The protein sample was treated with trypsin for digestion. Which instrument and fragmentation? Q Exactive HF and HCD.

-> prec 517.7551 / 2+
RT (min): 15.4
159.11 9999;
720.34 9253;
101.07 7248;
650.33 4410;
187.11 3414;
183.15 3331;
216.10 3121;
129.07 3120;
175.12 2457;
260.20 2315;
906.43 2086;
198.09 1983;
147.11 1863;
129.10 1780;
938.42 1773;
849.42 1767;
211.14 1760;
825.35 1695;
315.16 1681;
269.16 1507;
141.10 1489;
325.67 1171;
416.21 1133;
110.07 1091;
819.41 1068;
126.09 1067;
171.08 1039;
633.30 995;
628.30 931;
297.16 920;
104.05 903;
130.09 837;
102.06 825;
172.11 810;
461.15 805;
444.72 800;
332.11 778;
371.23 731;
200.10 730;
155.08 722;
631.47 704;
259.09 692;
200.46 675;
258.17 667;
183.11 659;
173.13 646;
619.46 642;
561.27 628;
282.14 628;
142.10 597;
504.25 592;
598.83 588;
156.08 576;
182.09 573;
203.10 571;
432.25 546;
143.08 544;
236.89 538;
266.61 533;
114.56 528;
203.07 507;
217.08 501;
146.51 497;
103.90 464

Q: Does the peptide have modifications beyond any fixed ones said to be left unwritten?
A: None to report.

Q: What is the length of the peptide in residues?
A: 10 amino acid residues.

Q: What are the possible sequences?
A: GASVSDEELK
Conf.: almost certain, 99%

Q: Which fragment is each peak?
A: 101.07 (a2), 102.06 (imm. E), 129.07 (b2), 129.10 (y1-H2O), 130.09 (y1-NH3), 147.11 (y1), 198.09 (b3-H2O), 216.10 (b3), 260.20 (y2), 297.16 (b4-H2O), 315.16 (b4), 332.11 (SDE internal), 371.23 (y3-H2O), 444.72 (y8-H2O++), 461.15 (SDEE internal), 633.30 (y5), 720.34 (y6), 819.41 (y7), 906.43 (y8)

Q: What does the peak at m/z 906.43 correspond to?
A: The peak at m/z 906.43 is assigned to y8, which represents the last 8 residues (SVSDEELK), charge 1+.

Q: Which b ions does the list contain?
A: b2, b3 and b4.